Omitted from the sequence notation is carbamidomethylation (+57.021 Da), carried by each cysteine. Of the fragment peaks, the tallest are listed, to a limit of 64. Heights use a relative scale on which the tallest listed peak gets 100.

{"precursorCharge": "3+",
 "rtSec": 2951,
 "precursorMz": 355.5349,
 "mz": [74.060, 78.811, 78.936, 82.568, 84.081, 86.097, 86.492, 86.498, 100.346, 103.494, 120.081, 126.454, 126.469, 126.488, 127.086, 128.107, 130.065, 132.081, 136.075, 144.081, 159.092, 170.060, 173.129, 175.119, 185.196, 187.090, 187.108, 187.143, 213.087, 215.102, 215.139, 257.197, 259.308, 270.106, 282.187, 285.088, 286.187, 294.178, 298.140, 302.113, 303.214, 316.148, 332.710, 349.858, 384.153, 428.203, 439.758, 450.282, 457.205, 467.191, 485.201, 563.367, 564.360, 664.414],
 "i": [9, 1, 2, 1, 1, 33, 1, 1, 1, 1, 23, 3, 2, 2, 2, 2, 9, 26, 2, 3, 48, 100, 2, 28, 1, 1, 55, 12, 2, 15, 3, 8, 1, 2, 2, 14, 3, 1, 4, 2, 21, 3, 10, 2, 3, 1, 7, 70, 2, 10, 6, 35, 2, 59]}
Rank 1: WDVTLFKR (99%)
Calculated mass: 1063.5815 Da
Precursor error: +1.3 ppm
Bond coverage: 7 of 7
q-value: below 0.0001
Protein match: 1,3-beta-glucanosyltransferase (SMACR_05105, A0A8S8ZMX4)
Location: 131-138
Stretches of unproven order: none
Fragment annotation: 74.060 is immonium T | 84.081 is immonium K-NH3 | 86.097 is immonium L/I | 120.081 is immonium F | 159.092 is immonium W | 175.119 is y1 | 187.108 is int DV-CO | 187.143 is int TL-CO | 215.102 is int DV | 215.139 is int TL | 282.187 is y4(2+) | 286.187 is y2-NH3 | 298.140 is int DVT-H2O | 302.113 is b2 | 303.214 is y2 | 316.148 is int DVT | 332.710 is y5(2+) | 349.858 is p-NH3(3+) | 439.758 is y7(2+) | 450.282 is y3 | 563.367 is y4 | 664.414 is y5

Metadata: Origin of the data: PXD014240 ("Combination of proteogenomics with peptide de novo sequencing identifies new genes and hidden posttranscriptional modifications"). Species sampled: Sordaria macrospora. The sample: strain: R19027 (wild type); genotype: wild type; genome: PRJNA391581; material: mycelium; time: 7 days; medium: BMM liquid medium; method: trypsin digestion, pH 8. For digestion, trypsin was used.